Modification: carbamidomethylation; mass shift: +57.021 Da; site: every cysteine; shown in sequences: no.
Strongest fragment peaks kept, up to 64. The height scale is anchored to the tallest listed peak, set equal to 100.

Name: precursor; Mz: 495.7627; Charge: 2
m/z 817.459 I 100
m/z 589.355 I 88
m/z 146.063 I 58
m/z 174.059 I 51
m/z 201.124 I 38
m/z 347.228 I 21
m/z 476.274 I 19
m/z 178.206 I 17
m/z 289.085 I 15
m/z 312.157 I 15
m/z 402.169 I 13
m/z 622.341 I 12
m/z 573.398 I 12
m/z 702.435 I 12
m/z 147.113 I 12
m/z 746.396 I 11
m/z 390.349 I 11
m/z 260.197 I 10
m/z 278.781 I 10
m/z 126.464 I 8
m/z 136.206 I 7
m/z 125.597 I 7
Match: [Acetyl]-MDIIESIK
Confidence: very strong, 99%
PTMs: acetylation on the N-terminus; Monoisotopic mass: 989.5103 Da; Precursor mass error: +0.5 ppm; Explained intensity: 80%; Bond coverage: 7 of 7; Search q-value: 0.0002; Order taken from the database: none
Ion assignments: 147.113 = y1 | 260.197 = y2 | 347.228 = y3 | 476.274 = y4 | 589.355 = y5 | 702.435 = y6 | 817.459 = y7 | 174.059 = b1 | 289.085 = b2 | 402.169 = b3 | 146.063 = a1 | 201.124 = SI internal

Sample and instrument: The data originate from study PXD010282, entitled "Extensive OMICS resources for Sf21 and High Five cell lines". Organisms in this study: Spodoptera frugiperda and Trichoplusia ni. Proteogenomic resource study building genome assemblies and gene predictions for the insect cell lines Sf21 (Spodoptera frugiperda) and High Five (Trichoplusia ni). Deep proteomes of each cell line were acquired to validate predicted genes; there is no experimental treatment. Proteins were subjected to digestion with trypsin. Where isotope peaks gave a fragment's charge, it was converted to its singly charged m/z.